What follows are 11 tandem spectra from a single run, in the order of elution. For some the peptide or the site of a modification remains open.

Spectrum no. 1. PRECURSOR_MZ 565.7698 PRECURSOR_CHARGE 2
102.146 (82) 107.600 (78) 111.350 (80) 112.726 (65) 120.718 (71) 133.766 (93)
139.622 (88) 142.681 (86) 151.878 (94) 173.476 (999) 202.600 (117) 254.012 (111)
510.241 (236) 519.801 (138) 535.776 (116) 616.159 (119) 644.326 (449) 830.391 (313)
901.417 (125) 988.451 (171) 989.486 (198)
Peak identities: 644.326 (y6) | 830.391 (y8 +DA) | 901.417 (y9 +A) | 988.451 (y10 +S)
Match: AASADAPAAEEK
Probability correct: 90%
Theoretical neutral mass: 1129.5251 Da; Backbone bonds with an ion: 4 of 11; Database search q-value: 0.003; Organism: Schizosaccharomyces japonicus

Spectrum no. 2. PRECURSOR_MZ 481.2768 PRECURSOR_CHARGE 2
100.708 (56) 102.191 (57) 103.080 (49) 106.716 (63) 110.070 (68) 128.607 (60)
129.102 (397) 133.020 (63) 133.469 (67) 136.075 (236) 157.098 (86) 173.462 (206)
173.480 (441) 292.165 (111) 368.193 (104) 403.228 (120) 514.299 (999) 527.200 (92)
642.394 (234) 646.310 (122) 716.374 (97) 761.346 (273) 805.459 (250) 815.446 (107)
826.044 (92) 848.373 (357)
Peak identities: 514.299 (y5) | 642.394 (y6 +K) | 805.459 (y7 +Y) | 403.228 (y7^2) | 157.098 (b2 +GV) | 716.374 (b7) | 815.446 (b8 +V) | 129.102 (a2) | 292.165 (a3) | 368.193 (internal PGNV) | 136.075 (Imm-Y)
Match: GVYKPGNVK
Probability correct: 99%
Theoretical neutral mass: 960.5393 Da; Backbone bonds with an ion: 5 of 8; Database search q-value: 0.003

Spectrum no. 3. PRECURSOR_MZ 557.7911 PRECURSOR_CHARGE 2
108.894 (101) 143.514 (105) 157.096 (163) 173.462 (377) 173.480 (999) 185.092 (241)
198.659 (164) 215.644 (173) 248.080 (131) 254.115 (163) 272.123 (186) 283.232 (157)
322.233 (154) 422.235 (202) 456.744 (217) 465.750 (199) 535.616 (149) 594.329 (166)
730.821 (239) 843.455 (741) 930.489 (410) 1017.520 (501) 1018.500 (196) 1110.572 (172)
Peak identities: 843.455 (y8) | 422.235 (y8^2) | 930.489 (y9 +S) | 465.750 (y9^2) | 1017.520 (y10 +S) | 185.092 (b2 +PS) | 272.123 (b3 +S) | 456.744 (y9-H2O^2) | 254.115 (b3-H2O) | 157.096 (a2)
Match: PSSPQSEAAIK
Probability correct: 75%

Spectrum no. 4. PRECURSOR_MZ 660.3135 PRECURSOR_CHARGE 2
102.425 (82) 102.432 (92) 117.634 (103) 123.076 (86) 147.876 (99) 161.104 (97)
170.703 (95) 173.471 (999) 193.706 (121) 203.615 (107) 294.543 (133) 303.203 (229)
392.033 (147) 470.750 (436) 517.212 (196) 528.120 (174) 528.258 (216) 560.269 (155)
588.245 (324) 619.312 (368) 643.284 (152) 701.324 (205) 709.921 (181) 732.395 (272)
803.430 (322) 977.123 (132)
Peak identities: 303.203 (y3 +GVK) | 619.312 (y7) | 732.395 (y8 +I) | 803.430 (y9 +A) | 470.750 (y10^2 +H) | 517.212 (b4) | 588.245 (b5 +A) | 701.324 (b6 +I)
Match: YSEHAIGSGN[Deamidated]GVK
Probability correct: 80%

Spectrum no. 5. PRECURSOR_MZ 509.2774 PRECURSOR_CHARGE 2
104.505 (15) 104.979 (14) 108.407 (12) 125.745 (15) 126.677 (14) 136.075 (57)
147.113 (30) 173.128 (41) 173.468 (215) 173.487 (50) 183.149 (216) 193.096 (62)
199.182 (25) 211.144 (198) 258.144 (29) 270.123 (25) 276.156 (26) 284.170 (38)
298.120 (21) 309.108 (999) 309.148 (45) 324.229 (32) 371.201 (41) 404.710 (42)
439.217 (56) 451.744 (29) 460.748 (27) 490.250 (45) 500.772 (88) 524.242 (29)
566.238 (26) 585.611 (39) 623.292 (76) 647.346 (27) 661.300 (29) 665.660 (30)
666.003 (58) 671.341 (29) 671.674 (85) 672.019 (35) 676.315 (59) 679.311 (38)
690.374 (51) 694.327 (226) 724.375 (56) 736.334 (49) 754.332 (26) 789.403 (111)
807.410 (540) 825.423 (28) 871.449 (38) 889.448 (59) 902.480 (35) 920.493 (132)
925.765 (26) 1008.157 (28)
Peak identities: 147.113 (y1 +K) | 284.170 (y2 +H) | 371.201 (y3 +S) | 623.292 (y5 +DH) | 694.327 (y6 +A) | 807.410 (y7 +L) | 920.493 (y8 +L) | 460.748 (y8^2) | 211.144 (b2 +PL) | 324.229 (b3 +L) | 647.346 (b6 +ADH) | 871.449 (b8 +SH) | 490.250 (y4-H2O) | 676.315 (y6-H2O) | 789.403 (y7-H2O) | 902.480 (y8-H2O) | 451.744 (y8-H2O^2) | 183.149 (a2) | 500.772 (precursor-NH3^2)
Match: PLLADHSHK
Probability correct: 99%
Theoretical neutral mass: 1016.5403 Da; Backbone bonds with an ion: 7 of 8; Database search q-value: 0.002; Organism: Schizosaccharomyces japonicus

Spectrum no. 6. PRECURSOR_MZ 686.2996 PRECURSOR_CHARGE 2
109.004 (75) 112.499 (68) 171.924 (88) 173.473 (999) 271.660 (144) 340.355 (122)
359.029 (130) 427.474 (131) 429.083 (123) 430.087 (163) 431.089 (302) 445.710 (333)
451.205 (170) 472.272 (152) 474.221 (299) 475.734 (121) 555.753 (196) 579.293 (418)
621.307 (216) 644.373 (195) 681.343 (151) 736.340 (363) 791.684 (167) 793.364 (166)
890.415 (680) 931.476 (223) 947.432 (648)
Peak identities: 621.307 (y5) | 736.340 (y6 +N[Deamidated]) | 793.364 (y7 +G) | 890.415 (y8 +P) | 445.710 (y8^2) | 947.432 (y9 +G) | 474.221 (y9^2) | 555.753 (y10^2 +Y)
Match: SSSYGPGN[Deamidated]GQNFR
Probability correct: 95%
Theoretical neutral mass: 1370.5851 Da; Backbone bonds with an ion: 6 of 12; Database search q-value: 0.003; Organism: Schizosaccharomyces japonicus

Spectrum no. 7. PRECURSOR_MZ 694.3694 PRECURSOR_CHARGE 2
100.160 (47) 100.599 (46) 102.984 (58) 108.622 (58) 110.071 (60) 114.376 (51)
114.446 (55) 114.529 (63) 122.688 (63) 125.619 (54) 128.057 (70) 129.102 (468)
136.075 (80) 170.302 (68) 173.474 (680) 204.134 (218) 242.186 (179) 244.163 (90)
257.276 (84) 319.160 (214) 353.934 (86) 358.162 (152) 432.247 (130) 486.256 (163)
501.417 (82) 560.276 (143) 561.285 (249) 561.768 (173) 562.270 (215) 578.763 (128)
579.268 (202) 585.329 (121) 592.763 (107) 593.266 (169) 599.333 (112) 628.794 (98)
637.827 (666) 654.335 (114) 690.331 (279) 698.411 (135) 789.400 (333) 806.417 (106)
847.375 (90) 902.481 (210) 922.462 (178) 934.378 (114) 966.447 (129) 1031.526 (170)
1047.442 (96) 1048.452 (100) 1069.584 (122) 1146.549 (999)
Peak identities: 204.134 (y2 +GK) | 319.160 (y3 +N[Deamidated]) | 432.247 (y4 +L) | 561.285 (y5 +E) | 690.331 (y6 +E) | 789.400 (y7 +V) | 902.481 (y8 +I) | 1031.526 (y9 +E) | 1146.549 (y10 +D) | 637.827 (y11^2 +K) | 242.186 (b2 +IK) | 486.256 (b4 +DE) | 599.333 (b5 +I) | 698.411 (b6 +V) | 1069.584 (b9 +EEL) | 129.102 (y1-H2O) | 358.162 (internal DEI)
Match: IKDEIVEELN[Deamidated]GK
Probability correct: 98%
Theoretical neutral mass: 1386.7242 Da; Backbone bonds with an ion: 10 of 11; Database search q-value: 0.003; Organism: Schizosaccharomyces japonicus

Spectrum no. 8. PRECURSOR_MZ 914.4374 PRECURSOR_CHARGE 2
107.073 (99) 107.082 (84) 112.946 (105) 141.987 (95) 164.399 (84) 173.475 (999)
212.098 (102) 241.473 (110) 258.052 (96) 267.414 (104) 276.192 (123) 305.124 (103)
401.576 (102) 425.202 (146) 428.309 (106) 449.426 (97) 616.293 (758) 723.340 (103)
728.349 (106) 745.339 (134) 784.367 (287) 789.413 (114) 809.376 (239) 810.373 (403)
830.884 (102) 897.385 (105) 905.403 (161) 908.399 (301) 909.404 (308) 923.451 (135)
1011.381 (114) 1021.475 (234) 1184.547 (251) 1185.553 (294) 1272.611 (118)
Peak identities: 616.293 (y5) | 745.339 (y6 +E) | 908.399 (y7 +Y) | 1021.475 (y8 +L) | 1184.547 (y9 +Y) | 909.404 (y7+i) | 1185.553 (y9+i)
Match: VSAGTVEYLYEPEENK
Probability correct: 90%
Theoretical neutral mass: 1826.8574 Da; Backbone bonds with an ion: 5 of 15; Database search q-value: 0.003; Organism: Schizosaccharomyces japonicus

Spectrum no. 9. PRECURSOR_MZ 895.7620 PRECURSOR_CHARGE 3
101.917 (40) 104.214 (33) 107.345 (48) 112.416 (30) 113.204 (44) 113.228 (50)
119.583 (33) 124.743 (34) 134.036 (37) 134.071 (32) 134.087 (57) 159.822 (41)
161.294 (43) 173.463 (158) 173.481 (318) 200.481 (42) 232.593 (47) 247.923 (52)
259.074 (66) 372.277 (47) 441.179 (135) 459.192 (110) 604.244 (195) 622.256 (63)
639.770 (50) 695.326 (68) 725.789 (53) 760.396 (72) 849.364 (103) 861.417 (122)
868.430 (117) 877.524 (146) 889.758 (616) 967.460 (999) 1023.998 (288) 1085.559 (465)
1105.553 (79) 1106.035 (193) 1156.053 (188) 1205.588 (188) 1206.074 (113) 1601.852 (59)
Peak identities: 760.396 (y7) | 1085.559 (y10 +PLD) | 861.417 (y15^2) | 967.460 (y17^2 +PD) | 1023.998 (y18^2 +L) | 1156.053 (y20^2 +TY) | 1205.588 (y21^2 +V) | 259.074 (b2-NH3) | 459.192 (b4-NH3) | 622.256 (b5-NH3) | 889.758 (precursor-H2O^3)
Match: QM[Oxidation]VTYLPDEDTYKPLDQVEAGTR
Probability correct: 90%
Theoretical neutral mass: 2684.2640 Da; Backbone bonds with an ion: 7 of 22; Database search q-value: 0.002; Organism: Schizosaccharomyces japonicus

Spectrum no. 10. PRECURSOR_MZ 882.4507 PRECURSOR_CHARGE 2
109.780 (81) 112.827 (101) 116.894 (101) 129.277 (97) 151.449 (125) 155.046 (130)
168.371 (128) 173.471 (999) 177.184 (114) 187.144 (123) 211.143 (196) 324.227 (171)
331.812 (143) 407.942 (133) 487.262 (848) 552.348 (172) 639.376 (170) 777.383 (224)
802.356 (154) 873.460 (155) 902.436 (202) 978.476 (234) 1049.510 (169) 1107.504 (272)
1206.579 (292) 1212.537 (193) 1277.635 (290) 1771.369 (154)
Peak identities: 487.262 (y5) | 902.436 (y9) | 1049.510 (y10 +F) | 777.383 (y14^2) | 211.143 (b2 +PL) | 324.227 (b3 +I) | 552.348 (b5 +ID) | 1277.635 (b11) | 873.460 (precursor-H2O^2)
Match: PLIIDYFGDKDPASGR
Probability correct: 90%
Theoretical neutral mass: 1762.8890 Da; Backbone bonds with an ion: 6 of 15; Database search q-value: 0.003; Organism: Schizosaccharomyces japonicus

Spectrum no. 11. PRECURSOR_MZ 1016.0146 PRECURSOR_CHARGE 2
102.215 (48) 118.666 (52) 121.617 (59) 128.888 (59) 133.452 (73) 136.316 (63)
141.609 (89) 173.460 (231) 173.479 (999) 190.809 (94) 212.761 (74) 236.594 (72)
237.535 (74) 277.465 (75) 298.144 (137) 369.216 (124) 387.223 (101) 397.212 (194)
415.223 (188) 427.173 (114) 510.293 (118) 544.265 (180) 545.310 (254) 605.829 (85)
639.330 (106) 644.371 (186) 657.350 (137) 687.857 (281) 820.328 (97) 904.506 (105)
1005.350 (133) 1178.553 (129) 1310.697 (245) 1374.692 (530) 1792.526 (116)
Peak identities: 545.310 (y4) | 644.371 (y5 +V) | 904.506 (y7 +M[Oxidation]L) | 1178.553 (y9 +NC[Carbamidomethyl]) | 639.330 (y10^2 +V) | 1374.692 (y11 +P) | 687.857 (y11^2) | 415.223 (b4) | 657.350 (b6 +IE) | 1310.697 (y11-CH4SO) | 298.144 (b3-H2O) | 397.212 (b4-H2O) | 510.293 (b5-H2O)
Match: LDSVIEPVNC[Carbamidomethyl]M[Oxidation]LVELQR
Probability correct: 90%
Theoretical neutral mass: 2030.0176 Da; Backbone bonds with an ion: 7 of 16; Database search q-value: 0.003; Organism: Schizosaccharomyces japonicus

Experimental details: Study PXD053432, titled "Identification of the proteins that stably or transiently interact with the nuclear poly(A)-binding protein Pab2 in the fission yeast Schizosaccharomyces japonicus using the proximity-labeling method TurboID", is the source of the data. Origin (species): Schizosaccharomyces japonicus. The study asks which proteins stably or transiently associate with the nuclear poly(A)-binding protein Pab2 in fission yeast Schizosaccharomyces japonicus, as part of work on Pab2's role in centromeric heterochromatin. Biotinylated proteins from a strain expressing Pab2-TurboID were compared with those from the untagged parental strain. Sample details: material: vegetative cells; genotype: parental strain (untagged); treatment: no bait (parental control); extract: streptavidin enrichment of biotinylated proteins. The peptides result from digestion with trypsin. Peptides were fragmented with HCD and the spectra were recorded on Orbitrap Fusion.